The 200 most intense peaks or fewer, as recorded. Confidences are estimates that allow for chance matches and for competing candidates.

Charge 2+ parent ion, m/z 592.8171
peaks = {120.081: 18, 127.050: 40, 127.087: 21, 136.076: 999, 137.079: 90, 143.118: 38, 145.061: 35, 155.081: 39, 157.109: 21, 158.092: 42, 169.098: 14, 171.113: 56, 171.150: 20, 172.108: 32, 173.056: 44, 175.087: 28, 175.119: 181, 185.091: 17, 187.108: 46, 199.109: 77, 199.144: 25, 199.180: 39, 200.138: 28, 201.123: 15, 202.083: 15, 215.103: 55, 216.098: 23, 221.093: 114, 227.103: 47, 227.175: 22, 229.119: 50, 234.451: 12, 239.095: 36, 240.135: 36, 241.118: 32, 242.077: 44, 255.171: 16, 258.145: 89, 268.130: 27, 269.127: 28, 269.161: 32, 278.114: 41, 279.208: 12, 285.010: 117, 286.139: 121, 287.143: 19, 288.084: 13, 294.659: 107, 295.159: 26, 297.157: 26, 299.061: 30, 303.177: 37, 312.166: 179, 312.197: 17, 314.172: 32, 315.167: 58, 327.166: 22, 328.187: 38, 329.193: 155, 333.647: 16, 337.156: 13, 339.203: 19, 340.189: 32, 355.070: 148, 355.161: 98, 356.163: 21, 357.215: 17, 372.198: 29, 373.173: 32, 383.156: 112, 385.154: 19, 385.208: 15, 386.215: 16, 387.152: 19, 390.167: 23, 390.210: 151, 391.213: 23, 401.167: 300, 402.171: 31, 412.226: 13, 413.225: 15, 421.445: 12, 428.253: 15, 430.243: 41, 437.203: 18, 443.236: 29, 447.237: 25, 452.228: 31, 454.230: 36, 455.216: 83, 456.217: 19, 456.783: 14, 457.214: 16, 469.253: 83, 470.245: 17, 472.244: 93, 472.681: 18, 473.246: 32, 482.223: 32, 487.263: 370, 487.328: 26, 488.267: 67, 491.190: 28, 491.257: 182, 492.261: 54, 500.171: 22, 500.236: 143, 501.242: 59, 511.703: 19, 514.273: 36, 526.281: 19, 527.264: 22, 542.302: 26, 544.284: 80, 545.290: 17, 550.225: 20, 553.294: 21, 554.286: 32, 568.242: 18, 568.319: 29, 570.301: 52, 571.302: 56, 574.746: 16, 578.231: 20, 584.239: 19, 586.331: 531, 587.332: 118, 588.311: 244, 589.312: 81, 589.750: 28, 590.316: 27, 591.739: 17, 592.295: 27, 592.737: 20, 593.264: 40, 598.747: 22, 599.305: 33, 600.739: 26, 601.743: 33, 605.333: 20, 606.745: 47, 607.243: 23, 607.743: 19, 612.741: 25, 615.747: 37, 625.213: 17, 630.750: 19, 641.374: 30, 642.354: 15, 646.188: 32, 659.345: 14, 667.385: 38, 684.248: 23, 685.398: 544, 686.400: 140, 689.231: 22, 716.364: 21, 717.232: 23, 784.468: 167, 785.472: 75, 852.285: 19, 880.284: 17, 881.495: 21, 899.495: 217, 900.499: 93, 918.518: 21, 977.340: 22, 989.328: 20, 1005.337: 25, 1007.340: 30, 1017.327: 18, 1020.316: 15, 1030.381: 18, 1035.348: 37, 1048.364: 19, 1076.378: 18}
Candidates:
1. N[+0.9840]GLDVVVGTPGR	confident
Mods: deamidation on N1
Elemental formula: C50H85N15O18
Monoisotopic mass: 1183.6197 Da
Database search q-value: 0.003
From protein: RNA helicase (PTSG_07169, F2UE95)
Location: 236-247
Protein's organism: Salpingoeca rosetta
Order not shown by the fragments: N1-G2, P10-G11
Fragment annotation:
  685.398 y(7)
  586.331 y(6)
  487.263 y(5)
  401.167 b(4)
  899.495 y(9)
  175.119 y(1)
  312.166 y(3)-NH3
  784.468 y(8)
  329.193 y(3)
  500.236 b(5)
  686.400 y(7)+i
  286.139 b(3)
  587.332 y(6)+i
  383.156 b(4)-H2O
  900.499 y(9)+i
  258.145 a(3)
  469.253 y(5)-H2O
  199.109 internal-TP
  785.472 y(8)+i
  488.267 y(5)+i
  501.242 b(5)+i
  171.113 internal-GL
  215.103 internal-DV
  229.119 internal-LD
  187.108 internal-DV-CO
  173.056 b(2)
  158.092 y(1)-NH3
  430.243 y(4)
  155.081 internal-PG
  328.187 internal-LDV
  143.118 internal-GL-CO
  667.385 y(7)-H2O
  145.061 a(2)
  599.305 b(6)
  482.223 b(5)-H2O
  314.172 internal-DVV
  373.173 a(4)
  402.171 b(4)+i
  568.319 y(6)-H2O
  268.130 b(3)-H2O
  199.144 internal-VV
  157.109 y(1)-H2O
  127.087 internal-PG-CO
  171.150 internal-VV-CO
  287.143 b(3)+i
  357.215 internal-VVGT
  385.208 internal-GLDV
  201.123 internal-LD-CO
  412.226 y(4)-H2O

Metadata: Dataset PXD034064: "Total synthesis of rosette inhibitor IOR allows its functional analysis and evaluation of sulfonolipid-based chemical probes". Digestion of the proteins employed trypsin.